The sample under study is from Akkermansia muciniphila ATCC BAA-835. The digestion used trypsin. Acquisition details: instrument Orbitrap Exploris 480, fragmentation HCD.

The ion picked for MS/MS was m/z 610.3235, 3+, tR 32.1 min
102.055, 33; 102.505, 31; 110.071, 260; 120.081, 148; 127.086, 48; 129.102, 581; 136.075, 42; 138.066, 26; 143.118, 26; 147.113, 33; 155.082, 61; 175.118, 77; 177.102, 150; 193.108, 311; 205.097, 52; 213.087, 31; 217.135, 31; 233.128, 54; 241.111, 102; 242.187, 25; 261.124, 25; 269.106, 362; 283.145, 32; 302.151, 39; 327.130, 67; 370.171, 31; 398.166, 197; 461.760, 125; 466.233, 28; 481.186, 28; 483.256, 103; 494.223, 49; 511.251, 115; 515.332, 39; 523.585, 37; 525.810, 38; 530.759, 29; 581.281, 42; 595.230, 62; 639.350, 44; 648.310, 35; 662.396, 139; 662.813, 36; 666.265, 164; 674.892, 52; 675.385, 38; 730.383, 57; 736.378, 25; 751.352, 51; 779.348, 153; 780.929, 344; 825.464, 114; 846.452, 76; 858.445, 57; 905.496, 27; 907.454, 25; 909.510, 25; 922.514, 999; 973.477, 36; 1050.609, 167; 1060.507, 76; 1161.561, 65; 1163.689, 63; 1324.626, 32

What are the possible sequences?
HMPDNALKPYFNILR
P(correct): 99%

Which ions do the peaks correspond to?
175.118: y1+; 515.332: y4+; 662.396: y5+; 825.464: y6+; 922.514: y7+; 461.760: y7++; 1050.609: y8+; 525.810: y8++; 1163.689: y9+; 674.892: y11++; 780.929: y13++; 846.452: y14++; 269.106: b2+; 481.186: b4+; 595.230: b5+; 666.265: b6+; 779.348: b7+; 907.454: b8+; 905.496: y7-NH3+; 241.111: a2+; 751.352: a7+; 213.087: PD internal; 233.128: PY-CO internal; 242.187: LK internal; 261.124: PY internal; 327.130: PDN internal; 398.166: PDNA internal; 511.251: PDNAL internal; 639.350: PDNALK internal; 110.071: immonium H; 120.081: immonium F; 136.075: immonium Y
Likely also present: GFGPFYTSDGAGEHFLK (3+), giving 147.113: y1+; 205.097: b2+; 730.383: y6+; 858.445: y8+; 973.477: y9+; 1060.507: y10+